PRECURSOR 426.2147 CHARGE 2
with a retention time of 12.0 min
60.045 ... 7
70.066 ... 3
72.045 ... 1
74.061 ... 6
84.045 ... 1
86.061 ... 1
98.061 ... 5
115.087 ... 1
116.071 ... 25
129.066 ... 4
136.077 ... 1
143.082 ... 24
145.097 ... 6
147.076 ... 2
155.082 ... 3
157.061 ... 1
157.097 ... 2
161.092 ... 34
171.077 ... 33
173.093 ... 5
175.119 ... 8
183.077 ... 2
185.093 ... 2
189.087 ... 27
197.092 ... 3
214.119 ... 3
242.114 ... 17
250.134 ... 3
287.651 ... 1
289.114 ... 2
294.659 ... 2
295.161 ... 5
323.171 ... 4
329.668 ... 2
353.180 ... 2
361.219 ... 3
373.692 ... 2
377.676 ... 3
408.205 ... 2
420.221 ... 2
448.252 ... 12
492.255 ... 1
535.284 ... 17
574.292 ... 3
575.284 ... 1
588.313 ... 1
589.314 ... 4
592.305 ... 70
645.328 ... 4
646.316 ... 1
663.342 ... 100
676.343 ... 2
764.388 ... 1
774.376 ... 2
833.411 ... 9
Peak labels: 175.119 [y1], 361.219 [y3], 448.252 [y4], 535.284 [y5], 592.305 [y6], 663.342 [y7], 764.388 [y8], 189.087 [b2], 574.292 [y6-H2O], 575.284 [y6-NH3], 287.651 [y6-H2O++], 645.328 [y7-H2O], 646.316 [y7-NH3], 323.171 [y7-H2O++], 373.692 [y8-H2O++], 171.077 [b2-H2O], 242.114 [b3-H2O], 60.045 [a1], 161.092 [a2], 129.066 [int AG], 145.097 [int TA-CO], 155.082 [int TA-H2O], 173.093 [int TA], 74.061 [imm. T]
Hits:
#1 STAGSSSVR	confident, 99%
Mods: none | Theoretical neutral mass: 850.4145 Da | Error: +0.5 ppm | Cleavages seen: 7 of 8 | From protein: Exocyst complex component 4 (EXOC4, Q96A65) | Location: 248-256 | Protein's organism: Homo sapiens

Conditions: Sampled organism(s): Homo sapiens. There was no protease digestion in this experiment. These spectra were measured on orbitrap.